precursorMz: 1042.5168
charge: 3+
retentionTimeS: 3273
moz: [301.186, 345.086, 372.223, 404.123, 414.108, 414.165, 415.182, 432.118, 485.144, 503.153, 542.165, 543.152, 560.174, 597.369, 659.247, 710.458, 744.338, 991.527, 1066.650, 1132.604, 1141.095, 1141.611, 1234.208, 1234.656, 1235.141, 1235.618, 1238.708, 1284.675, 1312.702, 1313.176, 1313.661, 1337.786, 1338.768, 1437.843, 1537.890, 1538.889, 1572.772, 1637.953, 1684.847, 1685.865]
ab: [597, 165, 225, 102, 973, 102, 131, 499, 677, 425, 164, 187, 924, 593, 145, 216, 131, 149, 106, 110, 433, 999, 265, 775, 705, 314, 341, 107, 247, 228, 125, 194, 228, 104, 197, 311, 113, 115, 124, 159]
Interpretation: C[Pyro-carbamidomethyl]SNSAGVGEPSETTEVTVVGDKLDIPKAPGK (confidence 0.40)
Neutral mass: 3124.529 Da
Ions assigned:
ion	m/z
y3	301.186
y4	372.223
y6	597.369
y7	710.458
y10	1066.650
y12	1238.708
y13	1337.786
y15	1537.890
b3	345.086
b4	432.118
b5	503.153
b6	560.174
b7	659.247
y22-NH3²⁺	1132.604
b4-H2O	414.108
b5-H2O	485.144
b6-H2O	542.165
b6-NH3	543.152
a4	404.123
int. PSET	415.182
y15 iso1	1538.889

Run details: Derived from Mus musculus. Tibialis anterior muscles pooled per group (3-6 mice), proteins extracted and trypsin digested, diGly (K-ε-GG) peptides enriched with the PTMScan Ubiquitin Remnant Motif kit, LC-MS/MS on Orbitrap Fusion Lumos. Conditions of this sample: material: tibialis anterior muscle (pooled); extract: diGly (K-ε-GG) ubiquitin remnant peptide enrichment. Peptides were generated by digestion with trypsin. Mass spectrometer: Orbitrap Fusion Lumos. Fragmentation method: HCD.